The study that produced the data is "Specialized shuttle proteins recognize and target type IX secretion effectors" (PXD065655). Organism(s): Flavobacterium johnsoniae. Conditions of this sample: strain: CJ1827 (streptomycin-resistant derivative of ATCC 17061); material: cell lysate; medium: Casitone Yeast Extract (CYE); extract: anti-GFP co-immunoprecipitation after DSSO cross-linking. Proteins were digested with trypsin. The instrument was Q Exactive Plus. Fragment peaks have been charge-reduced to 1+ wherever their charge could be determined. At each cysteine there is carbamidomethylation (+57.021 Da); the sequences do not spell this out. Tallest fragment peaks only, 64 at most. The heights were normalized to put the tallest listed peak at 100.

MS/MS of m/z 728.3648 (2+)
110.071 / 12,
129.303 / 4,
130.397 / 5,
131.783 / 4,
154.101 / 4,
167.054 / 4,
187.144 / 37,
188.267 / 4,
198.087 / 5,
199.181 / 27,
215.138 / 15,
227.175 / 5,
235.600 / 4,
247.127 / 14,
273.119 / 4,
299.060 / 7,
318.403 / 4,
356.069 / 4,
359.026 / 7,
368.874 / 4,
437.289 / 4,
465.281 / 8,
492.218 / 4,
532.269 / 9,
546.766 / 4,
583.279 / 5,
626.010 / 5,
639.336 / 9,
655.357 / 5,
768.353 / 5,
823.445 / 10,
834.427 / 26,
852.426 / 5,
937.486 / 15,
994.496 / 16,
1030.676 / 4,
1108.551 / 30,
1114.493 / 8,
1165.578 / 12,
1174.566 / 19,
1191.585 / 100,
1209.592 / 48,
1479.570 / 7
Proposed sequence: IITHPNFNGNTLD
Estimated probability: 99%
Modifications: none | Theoretical neutral mass: 1454.7154 Da | Explained intensity: 65% | Species: Sus scrofa | Neutral mass: 1454.715 Da | Termini: one end was not made by the enzyme | Residues the ladder does not order: T3-H4, P5-F7, L12-D13
Assignments: 110.071 imm. H, 187.144 int. IT-CO, 199.181 a2, 215.138 int. IT, 227.175 b2, 247.127 y2, 273.119 int. GNT, 437.289 a4, 465.281 b4, 823.445 b7, 937.486 b8, 994.496 b9, 1108.551 b10, 1191.585 b11-H2O, 1209.592 b11